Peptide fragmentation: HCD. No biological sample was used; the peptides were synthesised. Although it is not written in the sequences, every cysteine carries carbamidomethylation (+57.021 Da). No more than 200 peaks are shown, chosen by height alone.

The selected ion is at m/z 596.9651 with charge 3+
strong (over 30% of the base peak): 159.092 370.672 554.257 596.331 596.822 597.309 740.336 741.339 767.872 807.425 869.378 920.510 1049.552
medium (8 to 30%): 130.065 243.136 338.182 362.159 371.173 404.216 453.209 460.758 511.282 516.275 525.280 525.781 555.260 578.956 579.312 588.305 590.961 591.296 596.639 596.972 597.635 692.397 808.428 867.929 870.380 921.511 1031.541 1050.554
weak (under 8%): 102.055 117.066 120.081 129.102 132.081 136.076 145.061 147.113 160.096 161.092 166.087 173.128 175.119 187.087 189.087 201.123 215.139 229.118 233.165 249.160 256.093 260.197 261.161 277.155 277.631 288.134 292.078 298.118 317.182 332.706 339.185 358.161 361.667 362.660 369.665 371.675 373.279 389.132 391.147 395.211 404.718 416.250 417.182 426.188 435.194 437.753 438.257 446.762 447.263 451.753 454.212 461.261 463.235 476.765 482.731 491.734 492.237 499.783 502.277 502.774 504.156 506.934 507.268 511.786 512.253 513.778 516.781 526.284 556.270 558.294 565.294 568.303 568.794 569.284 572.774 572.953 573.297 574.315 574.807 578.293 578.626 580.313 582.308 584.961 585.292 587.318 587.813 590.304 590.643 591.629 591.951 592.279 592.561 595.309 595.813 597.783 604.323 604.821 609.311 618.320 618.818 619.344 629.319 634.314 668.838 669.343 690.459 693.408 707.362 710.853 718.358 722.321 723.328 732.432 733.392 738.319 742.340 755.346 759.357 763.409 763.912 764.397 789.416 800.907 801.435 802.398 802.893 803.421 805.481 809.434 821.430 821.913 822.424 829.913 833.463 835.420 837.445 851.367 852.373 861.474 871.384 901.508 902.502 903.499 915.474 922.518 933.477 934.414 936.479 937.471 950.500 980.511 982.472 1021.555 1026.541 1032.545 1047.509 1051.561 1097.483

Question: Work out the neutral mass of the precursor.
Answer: 1787.873 Da, where the mass equals 3 times (m/z − 1.00728).

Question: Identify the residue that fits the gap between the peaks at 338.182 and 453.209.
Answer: The step is 115.027; aspartate (D) has residue mass 115.027 and matches it.

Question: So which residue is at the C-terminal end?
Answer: Arginine, written R.

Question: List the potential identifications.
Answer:
- STKVYLDLEWTDYR [confident, 99%]

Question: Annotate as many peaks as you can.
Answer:
  740.336 y_5
  554.257 y_4
  807.425 b_7
  1049.552 b_9
  370.672 y_5++
  741.339 y_5 13C
  920.510 b_8
  869.378 y_6
  338.182 y_2
  453.209 y_3
  590.961 parent-H2O+++
  362.159 y_5-NH3++
  591.296 parent-H2O+++ 13C
  808.428 b_7 13C
  1050.554 b_9 13C
  555.260 y_4 13C
  525.280 b_9++
  371.173 y_5++ 13C
  692.397 b_6
  921.511 b_8 13C
  460.758 b_8++
  404.216 b_7++
  870.380 y_6 13C
  579.312 b_5
  516.275 b_9-H2O++
  1031.541 b_9-H2O
  243.136 int(LE)
  525.781 b_9++ 13C
  591.629 parent-H2O+++ 13C2
  201.123 int(LD-CO)
  618.320 b_10++
  851.367 y_6-H2O
  362.660 y_5-NH3++ 13C
  491.734 y_7++
  461.261 b_8++ 13C
  435.194 y_6++
  136.076 imm. Y
  416.250 b_4
  454.212 y_3 13C
  742.340 y_5 13C2
  339.185 y_2 13C
  618.818 b_10++ 13C
  358.161 int(DLE)
  175.119 y_1
  722.321 y_5-H2O
  189.087 b_2
  361.667 y_5-H2O++
  229.118 int(LD)
  404.718 b_7++ 13C
  1051.561 b_9 13C2
  852.373 y_6-H2O 13C
  317.182 b_3
  902.502 b_8-H2O
  789.416 b_7-H2O
  426.188 y_6-H2O++
  668.838 b_11++
  395.211 b_7-H2O++
  492.237 y_7++ 13C
  249.160 int(YL-CO)
  482.731 y_7-H2O++
  982.472 y_7
  800.907 y_12++
  669.343 b_11++ 13C
  277.155 int(YL)
  809.434 b_7 13C2
  277.631 y_4++
  580.313 b_5 13C
  516.781 b_9-H2O++ 13C
  102.055 imm. E
  161.092 a_2
  451.753 b_8-H2O++
  215.139 int(LE-CO)
  903.499 b_8-H2O 13C
  1032.545 b_9-H2O 13C
  723.328 y_5-H2O 13C
  1097.483 y_8
  1021.555 a_9
  288.134 int(WT)
  371.675 y_5++ 13C2
  609.311 b_10-H2O++
  922.518 b_8 13C2
  526.284 b_9++ 13C2
  871.384 y_6 13C2

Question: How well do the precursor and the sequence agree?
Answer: The mass error is +0.3 ppm, as the calculated m/z is 596.9649.

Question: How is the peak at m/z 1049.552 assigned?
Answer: m/z 1049.552 = b_9; the first 9 residues (STKVYLDLE), charge 1+.

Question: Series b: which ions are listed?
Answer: b2, b3, b4, b5, b6, b7, b8, b9, b10 and b11.